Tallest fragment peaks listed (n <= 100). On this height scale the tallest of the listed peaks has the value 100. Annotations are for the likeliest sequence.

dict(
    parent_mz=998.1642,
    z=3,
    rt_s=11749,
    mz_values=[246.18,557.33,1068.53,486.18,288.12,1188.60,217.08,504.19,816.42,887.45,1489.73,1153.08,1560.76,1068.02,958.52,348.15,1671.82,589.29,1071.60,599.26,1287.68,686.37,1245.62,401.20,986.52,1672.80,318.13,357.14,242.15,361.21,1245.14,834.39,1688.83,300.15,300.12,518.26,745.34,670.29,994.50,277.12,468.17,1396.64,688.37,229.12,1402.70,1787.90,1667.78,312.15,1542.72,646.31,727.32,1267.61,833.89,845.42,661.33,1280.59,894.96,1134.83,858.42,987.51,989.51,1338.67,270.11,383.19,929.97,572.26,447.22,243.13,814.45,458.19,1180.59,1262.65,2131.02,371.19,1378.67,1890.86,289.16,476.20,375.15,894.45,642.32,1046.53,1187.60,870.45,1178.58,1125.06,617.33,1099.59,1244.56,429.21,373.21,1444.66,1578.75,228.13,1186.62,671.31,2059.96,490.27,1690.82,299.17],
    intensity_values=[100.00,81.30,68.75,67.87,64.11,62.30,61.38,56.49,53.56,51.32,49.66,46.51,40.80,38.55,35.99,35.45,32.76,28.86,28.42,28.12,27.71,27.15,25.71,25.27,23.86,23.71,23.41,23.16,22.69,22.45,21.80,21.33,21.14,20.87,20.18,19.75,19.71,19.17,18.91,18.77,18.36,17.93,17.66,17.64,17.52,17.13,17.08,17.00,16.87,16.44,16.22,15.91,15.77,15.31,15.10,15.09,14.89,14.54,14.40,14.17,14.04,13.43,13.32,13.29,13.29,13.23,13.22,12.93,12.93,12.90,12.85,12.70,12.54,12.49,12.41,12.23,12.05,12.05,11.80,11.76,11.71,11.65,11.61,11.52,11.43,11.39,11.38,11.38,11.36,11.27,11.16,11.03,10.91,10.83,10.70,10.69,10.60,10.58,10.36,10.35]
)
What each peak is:
246.18  y2
361.21  y3
557.33  y5
686.37  y6
814.45  y7
958.52  y9
1071.60  y10
1186.62  y11
1287.68  y12
1402.70  y13
1489.73  y14
1560.76  y15
1688.83  y16
1787.90  y17
894.45  y17++
929.97  y18++
994.50  y19++
1068.02  y20++
1153.08  y22++
1188.60  y23++
1245.14  y24++
318.13  b3
375.15  b4
504.19  b5
745.34  b8
858.42  b9
1671.82  y16-NH3
300.12  b3-H2O
357.14  b4-H2O
486.18  b5-H2O
599.26  b6-H2O
670.29  b7-H2O
727.32  b8-H2O
476.20  a5
217.08  int. DT
228.13  int. VQ
229.12  int. DL
242.15  int. IAG
243.13  int. EI
270.11  int. E[+14.0157]SG-H2O
277.12  int. FE
288.12  int. E[+14.0157]SG
299.17  int. AVQ
300.15  int. GEI
312.15  int. PVD
348.15  int. FEA
371.19  int. GEIA
447.22  int. GIFE
894.96  y17++ 13C
1068.53  y20++ 13C
Peptide candidates: {"SE[+14.0157]SGEIAGIFEAVQASDTDLGSKEPVDVK": "45%"}

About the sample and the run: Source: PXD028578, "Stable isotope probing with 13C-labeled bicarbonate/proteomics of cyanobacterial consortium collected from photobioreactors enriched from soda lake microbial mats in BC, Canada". Sample details: organism: cyanobacterial consortium (Candidatus Phormidium alkaliphilum with heterotrophic bacteria); material: cell pellet; treatment: 13C-bicarbonate (2% 13C); setting: stirred photobioreactor, 16:8 h light:dark. Enzyme: trypsin. Precursors were fragmented using HCD; instrument: Q Exactive.